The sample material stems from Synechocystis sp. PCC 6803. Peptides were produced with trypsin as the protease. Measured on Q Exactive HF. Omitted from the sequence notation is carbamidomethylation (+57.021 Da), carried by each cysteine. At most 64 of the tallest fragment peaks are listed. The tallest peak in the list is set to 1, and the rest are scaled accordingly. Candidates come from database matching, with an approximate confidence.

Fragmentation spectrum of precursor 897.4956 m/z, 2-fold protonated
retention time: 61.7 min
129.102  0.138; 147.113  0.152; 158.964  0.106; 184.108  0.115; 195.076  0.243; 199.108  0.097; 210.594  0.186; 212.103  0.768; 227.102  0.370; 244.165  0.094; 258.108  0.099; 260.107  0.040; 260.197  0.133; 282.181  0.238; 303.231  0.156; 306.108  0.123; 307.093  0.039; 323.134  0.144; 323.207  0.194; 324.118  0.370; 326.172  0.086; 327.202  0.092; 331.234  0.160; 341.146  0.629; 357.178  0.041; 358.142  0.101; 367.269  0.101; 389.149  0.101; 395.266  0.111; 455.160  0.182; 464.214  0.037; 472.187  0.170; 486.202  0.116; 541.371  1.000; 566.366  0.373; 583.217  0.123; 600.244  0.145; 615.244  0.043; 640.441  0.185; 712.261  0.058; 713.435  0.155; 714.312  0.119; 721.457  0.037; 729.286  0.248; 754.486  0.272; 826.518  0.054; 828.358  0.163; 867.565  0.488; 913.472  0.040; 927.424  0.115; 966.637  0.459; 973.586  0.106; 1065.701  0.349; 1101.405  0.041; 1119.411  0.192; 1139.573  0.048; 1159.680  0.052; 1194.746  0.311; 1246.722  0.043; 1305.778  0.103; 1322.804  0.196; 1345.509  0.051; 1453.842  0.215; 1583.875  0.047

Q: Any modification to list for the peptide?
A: No reportable modification.

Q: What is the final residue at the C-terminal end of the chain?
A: Lysine, K.

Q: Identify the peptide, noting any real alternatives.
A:
1. NPEMQEVVINVPLAIK [secure, 99%]

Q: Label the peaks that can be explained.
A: 129.102 is y(1)-H2O; 147.113 is y(1); 184.108 is a(2); 195.076 is b(2)-NH3; 199.108 is int. PE-CO; 212.103 is b(2); 227.102 is int. PE; 258.108 is int. QE; 260.107 is int. MQ; 260.197 is y(2); 282.181 is int. PLA; 323.134 is b(3)-H2O; 324.118 is b(3)-NH3; 327.202 is int. VIN; 331.234 is y(3); 341.146 is b(3); 357.178 is int. QEV; 358.142 is int. PEM; 389.149 is int. EMQ; 395.266 is int. PLAI; 455.160 is b(4)-NH3; 472.187 is b(4); 486.202 is int. PEMQ; 541.371 is y(5); 583.217 is b(5)-NH3; 600.244 is b(5); 615.244 is int. PEMQE; 640.441 is y(6); 712.261 is b(6)-NH3; 714.312 is int. PEMQEV; 729.286 is b(6); 754.486 is y(7); 828.358 is b(7); 867.565 is y(8); 927.424 is b(8); 966.637 is y(9); 1065.701 is y(10); 1194.746 is y(11); 1305.778 is y(12)-NH3; 1322.804 is y(12); 1453.842 is y(13)

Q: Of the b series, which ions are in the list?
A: b2, b3, b4, b5, b6, b7 and b8.

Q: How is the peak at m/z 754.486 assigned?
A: Ion y(7) is the peak at m/z 754.486: the last 7 residues (NVPLAIK), charge 1+.

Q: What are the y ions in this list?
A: y1, y2, y3, y5, y6, y7, y8, y9, y10, y11, y12 and y13.